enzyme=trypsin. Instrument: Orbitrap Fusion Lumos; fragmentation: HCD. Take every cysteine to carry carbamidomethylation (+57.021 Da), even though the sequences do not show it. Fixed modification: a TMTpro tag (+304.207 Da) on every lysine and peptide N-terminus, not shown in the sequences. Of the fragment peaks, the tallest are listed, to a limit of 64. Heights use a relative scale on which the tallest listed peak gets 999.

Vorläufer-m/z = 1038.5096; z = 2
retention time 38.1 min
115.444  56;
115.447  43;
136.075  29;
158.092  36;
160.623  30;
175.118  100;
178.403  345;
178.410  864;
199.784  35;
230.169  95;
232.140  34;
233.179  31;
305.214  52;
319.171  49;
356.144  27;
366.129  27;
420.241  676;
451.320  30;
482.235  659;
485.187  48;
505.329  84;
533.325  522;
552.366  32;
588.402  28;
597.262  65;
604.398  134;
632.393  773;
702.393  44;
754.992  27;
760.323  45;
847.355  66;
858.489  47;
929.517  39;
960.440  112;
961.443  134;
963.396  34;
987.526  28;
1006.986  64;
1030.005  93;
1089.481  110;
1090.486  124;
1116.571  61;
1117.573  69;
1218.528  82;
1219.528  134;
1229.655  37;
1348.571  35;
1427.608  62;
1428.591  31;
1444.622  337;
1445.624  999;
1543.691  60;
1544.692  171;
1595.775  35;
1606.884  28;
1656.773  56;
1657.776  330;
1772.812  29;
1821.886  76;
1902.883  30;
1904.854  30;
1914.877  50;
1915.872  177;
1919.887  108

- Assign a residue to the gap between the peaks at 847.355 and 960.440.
  Measured gap 113.085 versus residue mass 113.084: a match to leucine or isoleucine (L/I).

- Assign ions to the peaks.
  136.075 [imm. Y] | 158.092 [y1-NH3] | 175.118 [y1] | 232.140 [y2] | 305.214 [whole tag] | 319.171 [y3] | 356.144 [int(PEE)] | 366.129 [int(SYD)] | 420.241 [b1] | 482.235 [y4] | 485.187 [int(PEEE)] | 505.329 [a2] | 533.325 [b2] | 597.262 [y5] | 604.398 [a3] | 632.393 [b3] | 760.323 [y6] | 847.355 [y7] | 858.489 [b5] | 960.440 [y8] | 961.443 [y8 isotope] | 987.526 [b6] | 1089.481 [y9] | 1090.486 [y9 isotope] | 1116.571 [b7] | 1117.573 [b7 isotope] | 1218.528 [y10] | 1229.655 [b8] | 1444.622 [y12] | 1543.691 [y13] | 1656.773 [y14]

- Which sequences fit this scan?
  - DIVPEEELSYDYSGR: very high

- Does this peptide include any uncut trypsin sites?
  None were missed.

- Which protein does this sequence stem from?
  Histone-lysine N-methyltransferase SETMAR (SETMAR, Q53H47), residues 251 to 265.

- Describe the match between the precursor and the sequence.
  Error in ppm: +1.3 (calculated m/z 1038.5083).

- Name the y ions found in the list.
  y1, y2, y3, y4, y5, y6, y7, y8, y9, y10, y12, y13 and y14.